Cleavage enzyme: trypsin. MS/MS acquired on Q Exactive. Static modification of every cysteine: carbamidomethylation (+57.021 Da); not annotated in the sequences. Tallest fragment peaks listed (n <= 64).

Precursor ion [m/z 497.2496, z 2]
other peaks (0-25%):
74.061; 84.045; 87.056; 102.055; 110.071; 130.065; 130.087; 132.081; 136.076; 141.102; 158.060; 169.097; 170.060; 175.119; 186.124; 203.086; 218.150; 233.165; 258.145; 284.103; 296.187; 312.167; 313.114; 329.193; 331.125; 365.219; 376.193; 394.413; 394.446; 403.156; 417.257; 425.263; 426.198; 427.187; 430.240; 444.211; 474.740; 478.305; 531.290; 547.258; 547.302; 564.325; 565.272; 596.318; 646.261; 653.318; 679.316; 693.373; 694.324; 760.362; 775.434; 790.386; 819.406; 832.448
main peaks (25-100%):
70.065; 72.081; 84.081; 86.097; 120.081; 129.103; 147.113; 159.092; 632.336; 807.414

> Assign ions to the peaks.
147.11 -> y1, 417.26 -> y3, 564.33 -> y4, 693.37 -> y5, 807.41 -> y6, 129.10 -> y1-H2O, 130.09 -> y1-NH3, 547.30 -> y4-NH3, 790.39 -> y6-NH3, 284.10 -> b2-NH3, 84.05 -> imm E-H2O, 84.08 -> imm K-NH3, 87.06 -> imm N, 102.06 -> imm E, 120.08 -> imm F, 159.09 -> imm W

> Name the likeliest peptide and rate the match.
WNEFNRK (0.99)

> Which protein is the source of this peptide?
Uncharacterized protein (TPHV1_40128, A0A0B7H068, Treponema phagedenis), residues 106 to 112; number of other genes with the same peptide: 4.